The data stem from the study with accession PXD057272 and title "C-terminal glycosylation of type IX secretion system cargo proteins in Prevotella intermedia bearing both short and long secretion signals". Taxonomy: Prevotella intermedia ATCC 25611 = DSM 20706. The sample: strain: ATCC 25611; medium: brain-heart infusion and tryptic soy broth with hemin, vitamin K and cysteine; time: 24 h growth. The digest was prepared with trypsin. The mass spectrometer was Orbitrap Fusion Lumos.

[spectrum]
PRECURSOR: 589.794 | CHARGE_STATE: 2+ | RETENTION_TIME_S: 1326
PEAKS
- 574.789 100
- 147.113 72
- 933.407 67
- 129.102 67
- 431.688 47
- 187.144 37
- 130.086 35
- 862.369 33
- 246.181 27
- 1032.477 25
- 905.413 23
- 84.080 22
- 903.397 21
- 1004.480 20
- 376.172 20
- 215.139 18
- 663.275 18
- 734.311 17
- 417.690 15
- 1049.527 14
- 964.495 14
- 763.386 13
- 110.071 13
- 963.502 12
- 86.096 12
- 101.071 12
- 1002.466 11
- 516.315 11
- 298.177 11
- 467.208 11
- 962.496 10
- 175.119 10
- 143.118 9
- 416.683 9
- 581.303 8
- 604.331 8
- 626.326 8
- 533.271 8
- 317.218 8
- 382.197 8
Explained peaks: y1 147.113, y2 246.181, y3 317.218, y5 516.315, y9++ 533.271, b5 663.275, b6 734.311, b7 862.369, b7++ 431.688, b8 933.407, b8++ 467.208, b9 1032.477, y1-H2O 129.102, y1-NH3 130.086, a8 905.413, a9 1004.480, immonium K-NH3 84.080, immonium Q 101.071
Suggested sequence: (+26.02)-SYRDDAQAVK, more likely than not
Neutral mass: 1177.573 Da